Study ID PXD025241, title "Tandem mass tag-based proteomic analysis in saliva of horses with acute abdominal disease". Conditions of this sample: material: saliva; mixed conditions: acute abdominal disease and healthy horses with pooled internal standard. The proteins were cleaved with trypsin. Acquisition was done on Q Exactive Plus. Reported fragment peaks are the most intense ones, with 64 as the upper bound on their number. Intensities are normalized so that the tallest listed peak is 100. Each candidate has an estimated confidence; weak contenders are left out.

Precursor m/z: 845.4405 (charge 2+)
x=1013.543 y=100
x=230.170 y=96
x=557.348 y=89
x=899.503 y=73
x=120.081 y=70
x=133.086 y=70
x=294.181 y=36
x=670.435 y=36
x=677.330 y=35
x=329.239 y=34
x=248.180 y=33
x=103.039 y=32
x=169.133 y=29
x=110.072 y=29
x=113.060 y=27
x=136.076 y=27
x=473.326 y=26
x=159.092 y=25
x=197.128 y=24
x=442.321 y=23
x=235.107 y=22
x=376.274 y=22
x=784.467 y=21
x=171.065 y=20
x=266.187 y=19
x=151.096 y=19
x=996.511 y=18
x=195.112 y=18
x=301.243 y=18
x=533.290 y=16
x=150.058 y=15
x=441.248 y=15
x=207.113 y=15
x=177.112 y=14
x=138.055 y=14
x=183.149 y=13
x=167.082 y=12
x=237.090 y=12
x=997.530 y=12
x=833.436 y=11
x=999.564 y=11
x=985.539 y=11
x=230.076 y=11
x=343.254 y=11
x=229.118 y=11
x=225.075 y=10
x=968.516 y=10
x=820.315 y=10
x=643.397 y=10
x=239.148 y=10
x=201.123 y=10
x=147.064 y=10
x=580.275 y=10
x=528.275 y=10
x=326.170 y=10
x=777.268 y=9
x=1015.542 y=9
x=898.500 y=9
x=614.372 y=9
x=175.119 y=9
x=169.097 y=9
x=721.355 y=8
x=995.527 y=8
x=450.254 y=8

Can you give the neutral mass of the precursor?
1688.866 Da, calculated as (m/z − 1.00728) × 2.

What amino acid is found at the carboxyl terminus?
Methionine (M)

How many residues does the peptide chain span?
Residues: 13.

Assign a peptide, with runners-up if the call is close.
[TMT6plex]-VLDINDNPPVFSM - firm, 99%

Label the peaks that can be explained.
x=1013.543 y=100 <b7>
x=230.170 y=96 <intact tag>
x=557.348 y=89 <b3>
x=899.503 y=73 <b6>
x=120.081 y=70 <F immonium>
x=133.086 y=70 <?>
x=294.181 y=36 <int. PPV>
x=670.435 y=36 <b4>
x=677.330 y=35 <y6>
x=329.239 y=34 <b1>
x=248.180 y=33 <?>
x=103.039 y=32 <?>
x=169.133 y=29 <?>
x=110.072 y=29 <?>
x=113.060 y=27 <?>
x=136.076 y=27 <?>
x=473.326 y=26 <?>
x=159.092 y=25 <?>
x=197.128 y=24 <?>
x=442.321 y=23 <b2>
x=235.107 y=22 <?>
x=376.274 y=22 <?>
x=784.467 y=21 <b5>
x=171.065 y=20 <?>
x=266.187 y=19 <?>
x=151.096 y=19 <?>
x=996.511 y=18 <b7-NH3>
x=195.112 y=18 <?>
x=301.243 y=18 <a1>
x=533.290 y=16 <?>
x=150.058 y=15 <y1>
x=441.248 y=15 <int. PPVF>
x=207.113 y=15 <?>
x=177.112 y=14 <?>
x=138.055 y=14 <?>
x=183.149 y=13 <?>
x=167.082 y=12 <?>
x=237.090 y=12 <y2>
x=997.530 y=12 <?>
x=833.436 y=11 <?>
x=999.564 y=11 <?>
x=985.539 y=11 <?>
x=230.076 y=11 <?>
x=343.254 y=11 <?>
x=229.118 y=11 <?>
x=225.075 y=10 <?>
x=968.516 y=10 <?>
x=820.315 y=10 <?>
x=643.397 y=10 <?>
x=239.148 y=10 <?>
x=201.123 y=10 <?>
x=147.064 y=10 <?>
x=580.275 y=10 <y5>
x=528.275 y=10 <?>
x=326.170 y=10 <?>
x=777.268 y=9 <?>
x=1015.542 y=9 <?>
x=898.500 y=9 <?>
x=614.372 y=9 <?>
x=175.119 y=9 <?>
x=169.097 y=9 <?>
x=721.355 y=8 <?>
x=995.527 y=8 <b7-H2O>
x=450.254 y=8 <?>

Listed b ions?
b1, b2, b3, b4, b5, b6 and b7.

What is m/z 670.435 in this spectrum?
Peak m/z 670.435 -> b4: the first 4 residues (VLDI), charge 1+.

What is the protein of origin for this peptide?
Desmoglein-1 (DSG1, Q02413, Homo sapiens), residues 147 to 159; it is shared, with other genes numbering 1.